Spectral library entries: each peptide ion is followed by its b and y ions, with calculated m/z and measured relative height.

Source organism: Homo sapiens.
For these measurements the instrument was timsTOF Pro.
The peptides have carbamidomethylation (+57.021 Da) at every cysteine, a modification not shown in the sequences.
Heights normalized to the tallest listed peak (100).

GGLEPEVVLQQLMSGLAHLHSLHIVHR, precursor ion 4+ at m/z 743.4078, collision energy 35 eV
357.177[63] = b4
411.246[92] = y3
499.786[72] = y8++
524.330[54] = y4
583.272[62] = b6
660.376[61] = y11++
682.341[52] = b7
716.918[83] = y12++
745.429[76] = y13++
774.473[45] = y6
781.409[57] = b8
788.945[98] = y14++
854.465[94] = y15++
861.505[50] = y7
911.007[100] = y16++
975.036[78] = y17++
998.564[57] = y8
1039.065[90] = y18++
1145.142[48] = y20++
1150.610[34] = b11
1194.676[49] = y21++
1259.197[37] = y22++
1263.694[27] = b12

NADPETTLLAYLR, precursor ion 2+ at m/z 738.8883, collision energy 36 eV
301.114[62] = b3
451.266[67] = y3
522.303[89] = y4
635.388[100] = y5
748.472[69] = y6
849.519[84] = y7
950.567[47] = y8
1079.609[31] = y9
1176.662[57] = y10
1291.689[6] = y11

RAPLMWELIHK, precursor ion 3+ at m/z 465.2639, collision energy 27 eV
397.256[96] = y3
569.323[69] = b5
639.382[100] = y5
755.402[73] = b6
825.462[43] = y6

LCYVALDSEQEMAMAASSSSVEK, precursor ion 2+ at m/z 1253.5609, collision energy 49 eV
274.122[92] = b2
437.185[84] = b3
536.254[88] = b4
607.291[100] = b5
636.320[84] = y6
720.375[77] = b6
835.402[84] = b7